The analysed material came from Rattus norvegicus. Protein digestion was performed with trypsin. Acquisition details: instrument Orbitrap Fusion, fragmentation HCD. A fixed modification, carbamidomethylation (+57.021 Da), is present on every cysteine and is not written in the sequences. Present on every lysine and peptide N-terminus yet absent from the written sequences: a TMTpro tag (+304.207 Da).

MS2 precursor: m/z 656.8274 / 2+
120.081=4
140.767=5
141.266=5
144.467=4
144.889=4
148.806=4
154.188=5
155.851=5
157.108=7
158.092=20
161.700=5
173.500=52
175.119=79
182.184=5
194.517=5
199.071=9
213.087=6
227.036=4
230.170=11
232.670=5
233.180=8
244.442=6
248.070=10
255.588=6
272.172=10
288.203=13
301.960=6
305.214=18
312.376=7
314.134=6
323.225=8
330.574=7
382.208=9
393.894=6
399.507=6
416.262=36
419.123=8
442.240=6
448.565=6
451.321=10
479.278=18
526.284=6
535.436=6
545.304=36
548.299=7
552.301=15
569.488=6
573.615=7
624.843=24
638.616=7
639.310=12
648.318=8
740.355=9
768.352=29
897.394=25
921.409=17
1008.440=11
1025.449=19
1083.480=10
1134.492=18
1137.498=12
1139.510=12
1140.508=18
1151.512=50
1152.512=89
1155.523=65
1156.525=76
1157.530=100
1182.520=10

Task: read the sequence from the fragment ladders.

Given a precursor m/z of 656.8274 and a charge of 2+, the neutral mass equals 1311.640 Da.

y series (read from the C-terminus; start 19.018, water plus a proton):
y1 175.119: +156.101 = R
y2 288.203: +113.084 = L/I
y3 416.262: +128.059 = Q
y4 545.304: +129.042 = E
y? 921.409: +376.105 = a gap that this step does not resolve
The whole peptide (MH+) lies 391.24 above the last y ion, matching S with the terminal +304.21

b series, N-terminal residue first, counted from a proton (1.007):
b2 479.278: +478.271 = possibly S + S, after taking off the terminal +304.21
b3 639.310: +160.032 = C(+57.02)
b4 768.352: +129.042 = E
b5 897.394: +129.042 = E
b6 1025.449: +128.055 = Q
Last b ion to whole peptide (MH+, less water): 269.19 = a gap that fits L/I + R (order open)

b 479.278 plus y 921.409 differs from the neutral mass plus two protons by 87.03 = S

The assignment is SSCEEQLR, and calculation gives its mass as 1311.641 Da. The steps do not tell L from I, so the letters chosen there are not shown by the ladders.

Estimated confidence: very strong, 99%
Assignments:
157.108 → y1-H2O
158.092 → y1-NH3
175.119 → y1
288.203 → y2
305.214 → tag ion
416.262 → y3
419.123 → internal CEE
479.278 → b2
545.304 → y4
639.310 → b3
648.318 → p-NH3(2+)
740.355 → a4
768.352 → b4
897.394 → b5
921.409 → y7
1025.449 → b6